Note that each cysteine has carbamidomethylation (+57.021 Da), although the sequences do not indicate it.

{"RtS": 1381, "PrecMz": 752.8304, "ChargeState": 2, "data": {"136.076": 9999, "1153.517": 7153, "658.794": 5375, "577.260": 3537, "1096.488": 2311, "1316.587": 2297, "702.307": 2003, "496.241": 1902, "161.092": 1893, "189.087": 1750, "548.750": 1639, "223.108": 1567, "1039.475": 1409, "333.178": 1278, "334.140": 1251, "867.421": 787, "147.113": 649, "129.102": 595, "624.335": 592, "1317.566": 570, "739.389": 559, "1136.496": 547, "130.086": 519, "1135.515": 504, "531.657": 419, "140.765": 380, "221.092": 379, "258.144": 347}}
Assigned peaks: 129.102 = y1-H2O; 130.086 = y1-NH3; 136.076 = imm(Y); 147.113 = y1; 161.092 = a2; 189.087 = b2; 221.092 = internal-YG; 258.144 = y2-H2O; 333.178 = y3; 334.140 = b3-H2O; 496.241 = y4; 548.750 = y10 2+; 577.260 = y11 2+; 624.335 = y5; 658.794 = y12 2+; 702.307 = y13 2+; 867.421 = y7; 1039.475 = y9; 1096.488 = y10; 1135.515 = y11-H2O; 1136.496 = y11-NH3; 1153.517 = y11; 1316.587 = y12
Likeliest peptide: TSYGGGDENKYGEK
Confidence: 0.99
Other contenders: none
Mods: none; Calculated mass: 1503.6478 Da; Error: -1.0 ppm; Bonds covered: 10 of 13

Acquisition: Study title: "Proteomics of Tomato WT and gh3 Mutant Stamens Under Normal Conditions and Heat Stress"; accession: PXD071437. Species sampled: Solanum lycopersicum. Conditions of this sample: strain: Micro-Tom; material: stamens from 10 mm floral buds. The proteins underwent trypsin digestion. Mass spectrometer used: Q Exactive.